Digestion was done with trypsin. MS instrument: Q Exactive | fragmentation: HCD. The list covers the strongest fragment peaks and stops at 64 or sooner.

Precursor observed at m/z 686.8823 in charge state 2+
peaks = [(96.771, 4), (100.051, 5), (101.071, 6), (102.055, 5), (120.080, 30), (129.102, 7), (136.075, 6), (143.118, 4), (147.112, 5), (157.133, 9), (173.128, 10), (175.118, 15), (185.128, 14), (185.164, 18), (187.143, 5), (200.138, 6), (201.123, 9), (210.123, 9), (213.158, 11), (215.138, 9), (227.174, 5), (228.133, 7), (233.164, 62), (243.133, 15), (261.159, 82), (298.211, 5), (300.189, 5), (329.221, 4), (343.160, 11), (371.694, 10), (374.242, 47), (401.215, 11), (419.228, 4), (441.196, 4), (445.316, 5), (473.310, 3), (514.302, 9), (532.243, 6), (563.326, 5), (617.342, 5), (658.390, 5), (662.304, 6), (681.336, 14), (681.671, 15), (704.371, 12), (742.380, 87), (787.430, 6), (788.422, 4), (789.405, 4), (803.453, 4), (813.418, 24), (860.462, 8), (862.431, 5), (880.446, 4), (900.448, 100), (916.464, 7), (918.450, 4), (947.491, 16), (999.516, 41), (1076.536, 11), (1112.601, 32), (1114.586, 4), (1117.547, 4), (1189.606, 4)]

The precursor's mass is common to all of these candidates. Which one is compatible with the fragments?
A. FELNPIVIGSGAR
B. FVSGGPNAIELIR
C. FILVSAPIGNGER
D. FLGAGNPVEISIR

Choose C, FILVSAPIGNGER. b and y ion matches: 1 for A, 1 for B, 11 for C and 3 for D.

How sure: confident
Identified fragments:
175.118,y1
532.243,y5
742.380,y7
371.694,y7^2
813.418,y8
900.448,y9
999.516,y10
1112.601,y11
261.159,b2
374.242,b3
473.310,b4
233.164,a2
445.316,a4
185.164,LV-CO internal
213.158,LV internal
227.174,IL internal
300.189,LVS internal
102.055,Imm-E
120.080,Imm-F
Apparently also in the isolation window: ALLESGVSPMTLR (2+, m/z 687.38): b2 185.128, b3 298.211, y5 617.342, y6 704.371, y8 860.462, y9 947.491, y10 1076.536